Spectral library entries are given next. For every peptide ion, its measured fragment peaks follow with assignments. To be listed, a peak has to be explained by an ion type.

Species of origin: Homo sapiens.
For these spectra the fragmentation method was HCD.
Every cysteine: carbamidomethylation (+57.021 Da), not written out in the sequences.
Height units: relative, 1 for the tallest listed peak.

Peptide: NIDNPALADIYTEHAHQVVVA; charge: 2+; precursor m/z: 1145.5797
mz 200.139 intens 0.89 (a2) | mz 228.134 intens 0.81 (b2) | mz 283.140 intens 0.17 (int. NPA) | mz 343.161 intens 0.34 (b3)
mz 396.224 intens 0.16 (int. NPAL) | mz 398.166 intens 0.26 (int. DNPA) | mz 440.179 intens 0.19 (b4-NH3) | mz 457.204 intens 0.44 (b4)
mz 537.228 intens 0.27 (b5-NH3) | mz 608.264 intens 0.41 (b6-NH3) | mz 625.293 intens 0.35 (b6) | mz 652.377 intens 0.19 (y6)
mz 721.346 intens 0.29 (b7-NH3) | mz 738.380 intens 0.27 (b7) | mz 792.386 intens 0.19 (b8-NH3) | mz 809.419 intens 0.29 (b8)
mz 860.469 intens 0.17 (y8) | mz 924.438 intens 0.16 (b9) | mz 952.454 intens 0.25 (b17++) | mz 1001.984 intens 0.27 (b18++)
mz 1002.494 intens 0.50 (b18++ iso1) | mz 1051.520 intens 0.32 (b19++) | mz 1090.563 intens 0.25 (y10) | mz 1253.625 intens 0.42 (y11)
mz 1366.713 intens 0.31 (y12) | mz 1463.726 intens 0.29 (y13-H2O) | mz 1464.704 intens 0.22 (y13-NH3) | mz 1481.735 intens 0.57 (y13)
mz 1552.771 intens 1.00 (y14) | mz 1665.865 intens 0.45 (y15) | mz 1736.883 intens 0.17 (y16) | mz 1833.939 intens 0.64 (y17)
Confidence: 0.99

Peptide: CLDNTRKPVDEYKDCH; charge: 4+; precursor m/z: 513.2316
mz 102.054 intens 0.06 (imm(E)) | mz 110.071 intens 0.18 (imm(H)) | mz 133.042 intens 0.31 (a1) | mz 136.075 intens 0.72 (imm(Y))
mz 156.076 intens 0.29 (y1) | mz 246.126 intens 0.65 (a2) | mz 274.118 intens 0.05 (b2) | mz 316.105 intens 0.19 (y2)
mz 361.648 intens 0.23 (y5++) | mz 417.163 intens 0.09 (y6-H2O++) | mz 426.170 intens 0.08 (y6++) | mz 431.133 intens 0.16 (y3)
mz 508.726 intens 0.19 (p-H2O++++) | mz 508.977 intens 0.49 (p-NH3++++) | mz 509.225 intens 0.42 (p-NH3++++ iso1) | mz 554.592 intens 0.19 (y13+++)
mz 559.224 intens 0.17 (y4) | mz 581.743 intens 0.11 (y9++) | mz 591.771 intens 0.07 (b10-NH3++) | mz 592.934 intens 1.00 (y14+++)
mz 600.289 intens 0.09 (b10++) | mz 630.628 intens 0.48 (y15+++) | mz 664.819 intens 0.07 (b11++) | mz 851.329 intens 0.06 (y6)
mz 966.352 intens 0.11 (y7)
Confidence: 0.99

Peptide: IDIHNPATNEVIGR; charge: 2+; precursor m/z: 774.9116
mz 110.072 intens 0.15 (imm(H)) | mz 175.119 intens 0.10 (y1) | mz 229.118 intens 0.03 (b2) | mz 232.140 intens 0.05 (y2)
mz 251.150 intens 0.10 (int. IH) | mz 252.109 intens 0.14 (int. HN) | mz 345.224 intens 0.03 (y3) | mz 365.192 intens 0.09 (int. IHN)
mz 451.266 intens 0.13 (a4) | mz 479.262 intens 0.15 (b4) | mz 565.310 intens 0.07 (a5) | mz 576.280 intens 0.03 (b5-NH3)
mz 593.304 intens 0.31 (b5) | mz 604.311 intens 0.15 (y11++) | mz 660.855 intens 0.11 (y12++) | mz 687.378 intens 0.03 (y6)
mz 718.366 intens 0.04 (y13++) | mz 765.898 intens 0.04 (p-H2O++) | mz 766.406 intens 0.07 (p-H2O++ iso1) | mz 788.424 intens 0.05 (y7)
mz 859.469 intens 0.05 (y8) | mz 939.491 intens 0.03 (y9-NH3) | mz 956.517 intens 1.00 (y9) | mz 1053.525 intens 0.03 (y10-NH3)
mz 1070.558 intens 0.37 (y10) | mz 1207.623 intens 0.05 (y11)
Confidence: 0.99

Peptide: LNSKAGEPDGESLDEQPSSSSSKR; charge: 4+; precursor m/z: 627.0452
mz 101.070 intens 0.06 (imm(Q)) | mz 102.054 intens 0.10 (imm(E)) | mz 173.128 intens 0.08 (int. SL-CO) | mz 183.112 intens 0.06 (int. SL-H2O)
mz 201.122 intens 0.04 (int. SL) | mz 211.107 intens 0.04 (b2-NH3) | mz 213.086 intens 0.09 (int. PD) | mz 216.134 intens 0.04 (int. SK)
mz 228.133 intens 0.13 (b2) | mz 245.076 intens 0.10 (int. DE) | mz 258.107 intens 0.04 (int. EQ) | mz 316.148 intens 0.04 (int. SLD)
mz 373.133 intens 0.06 (int. DEQ) | mz 399.150 intens 0.07 (int. GEPD) | mz 418.215 intens 0.34 (y8++) | mz 473.237 intens 0.12 (y9-H2O++)
mz 473.732 intens 0.16 (y9-NH3++) | mz 485.237 intens 0.03 (b10++) | mz 537.759 intens 0.06 (y10-H2O++) | mz 546.765 intens 0.07 (y10++)
mz 549.756 intens 0.04 (b11++) | mz 564.309 intens 0.05 (y5) | mz 584.261 intens 0.04 (b12-H2O++) | mz 595.763 intens 0.07 (y11-NH3++)
mz 602.606 intens 0.09 (y17+++) | mz 604.277 intens 0.29 (y11++) | mz 651.338 intens 0.09 (y6) | mz 660.820 intens 0.13 (y12++)
mz 683.332 intens 0.08 (b7-NH3) | mz 700.357 intens 0.26 (b7) | mz 704.335 intens 0.33 (y13++) | mz 738.369 intens 0.11 (y7)
mz 760.015 intens 0.05 (y22+++) | mz 768.851 intens 0.04 (y14++) | mz 797.367 intens 0.12 (y15++) | mz 798.025 intens 0.06 (y23+++)
mz 835.422 intens 1.00 (y8) | mz 854.877 intens 0.09 (y16++) | mz 903.405 intens 0.08 (y17++) | mz 912.430 intens 0.04 (b9)
mz 963.482 intens 0.09 (y9) | mz 1092.523 intens 0.04 (y10) | mz 1098.495 intens 0.04 (b11) | mz 1207.548 intens 0.07 (y11)
Confidence: 0.99